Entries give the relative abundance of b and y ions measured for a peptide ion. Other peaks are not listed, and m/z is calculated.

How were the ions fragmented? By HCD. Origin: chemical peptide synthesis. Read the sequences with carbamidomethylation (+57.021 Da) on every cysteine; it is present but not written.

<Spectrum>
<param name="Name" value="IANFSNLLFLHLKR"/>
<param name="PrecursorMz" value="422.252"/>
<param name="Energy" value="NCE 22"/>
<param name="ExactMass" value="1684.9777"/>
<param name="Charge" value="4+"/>
<mzs>175.119 185.128 271.841 277.182 299.171 303.214 309.536 333.724 347.231 407.258 416.298 446.240 463.800 520.342 533.272 553.357 577.364 620.880 647.315 666.441 694.414 760.399 813.509 926.593</mzs>
<intensities>5 5 3 11 8 1 4 14 3 100 4 10 92 28 3 12 25 7 15 6 4 6 4 2</intensities>
<assignment>"y1+" "b2+" "y6+++" "y4++" "b3+" "y2+" "y7+++" "y5++" "y8+++" "y6++" "y3+" "b4+" "y7++" "y8++" "b5+" "y4+" "y9++" "y10++" "b6+" "y5+" "y11++" "b7+" "y6+" "y7+"</assignment>
</Spectrum>

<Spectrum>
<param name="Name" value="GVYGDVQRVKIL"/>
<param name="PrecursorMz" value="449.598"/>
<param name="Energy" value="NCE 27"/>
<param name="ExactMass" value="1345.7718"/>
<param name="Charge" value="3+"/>
<mzs>132.102 157.097 245.186 373.281 428.292 485.806 514.317 595.848 628.450 719.336 756.509 855.577 970.604 1027.626</mzs>
<intensities>5 22 14 4 7 7 45 100 3 2 6 2 2 3</intensities>
<assignment>"y1+" "b2+" "y2+" "y3+" "y7++" "y8++" "y9++" "y10++" "y5+" "b7+" "y6+" "y7+" "y8+" "y9+"</assignment>
</Spectrum>

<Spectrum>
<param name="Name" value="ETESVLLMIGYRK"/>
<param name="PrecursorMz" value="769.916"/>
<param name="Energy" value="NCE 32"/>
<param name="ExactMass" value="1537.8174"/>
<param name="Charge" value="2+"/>
<mzs>147.113 231.098 303.214 360.140 440.757 447.172 466.277 497.299 523.299 546.241 546.834 590.350 636.383 654.871 659.325 705.395 767.423 772.409 880.507 903.449 993.591 1092.660 1179.692 1308.734</mzs>
<intensities>3 14 4 7 2 8 5 3 40 7 2 6 38 6 6 3 75 3 75 2 100 19 25 14</intensities>
<assignment>"y1+" "b2+" "y2+" "b3+" "y7++" "b4+" "y3+" "y8++" "y4+" "b5+" "y9++" "y10++" "y5+" "y11++" "b6+" "y12++" "y6+" "b7+" "y7+" "b8+" "y8+" "y9+" "y10+" "y11+"</assignment>
</Spectrum>